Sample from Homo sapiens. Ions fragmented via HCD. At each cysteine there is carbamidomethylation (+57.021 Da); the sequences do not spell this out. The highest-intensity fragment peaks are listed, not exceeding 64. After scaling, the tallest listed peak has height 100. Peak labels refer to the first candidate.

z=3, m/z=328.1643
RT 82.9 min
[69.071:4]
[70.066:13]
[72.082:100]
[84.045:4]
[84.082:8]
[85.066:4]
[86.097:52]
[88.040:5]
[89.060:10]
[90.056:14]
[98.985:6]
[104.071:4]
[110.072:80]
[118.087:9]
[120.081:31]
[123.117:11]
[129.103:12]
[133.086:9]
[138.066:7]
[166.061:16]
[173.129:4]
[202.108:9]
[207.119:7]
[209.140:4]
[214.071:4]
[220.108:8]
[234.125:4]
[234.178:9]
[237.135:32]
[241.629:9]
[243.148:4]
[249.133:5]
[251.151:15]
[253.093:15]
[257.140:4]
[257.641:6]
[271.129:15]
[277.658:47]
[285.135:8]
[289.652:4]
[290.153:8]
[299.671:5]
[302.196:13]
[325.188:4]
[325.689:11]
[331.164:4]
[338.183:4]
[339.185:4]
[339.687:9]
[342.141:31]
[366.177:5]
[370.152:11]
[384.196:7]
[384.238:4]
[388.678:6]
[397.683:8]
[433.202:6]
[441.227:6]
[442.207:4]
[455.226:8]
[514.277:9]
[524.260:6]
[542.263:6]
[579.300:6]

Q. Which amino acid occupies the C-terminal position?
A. Residue: alanine (A).

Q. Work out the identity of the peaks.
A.
- y1 +A, 90.056
- y3 +HD, 342.141
- y4 +I, 455.226
- y5 +S, 542.263
- y8(2+) +HFG, 442.207
- b2 +VH, 237.135
- b4 +FG, 441.227
- y8-18(2+), 433.202
- a2, 209.140
- int IH, 251.151
- int HD, 253.093
- int HF-28, 257.140
- int HF, 285.135
- int SIH, 338.183
- int IHD, 366.177
- immonium V, 72.082
- immonium L/I, 86.097
- immonium D, 88.040
- immonium H, 110.072
- immonium F, 120.081

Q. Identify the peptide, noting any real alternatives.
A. VHFGSIHDA
Confidence: 95%

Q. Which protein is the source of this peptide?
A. Ankyrin repeat domain-containing protein 42 (ANKRD42, Q8N9B4), residues 25 to 33.

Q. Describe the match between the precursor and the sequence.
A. Theoretical m/z 328.1629; mass error +4.3 ppm.

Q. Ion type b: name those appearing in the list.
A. b2 and b4.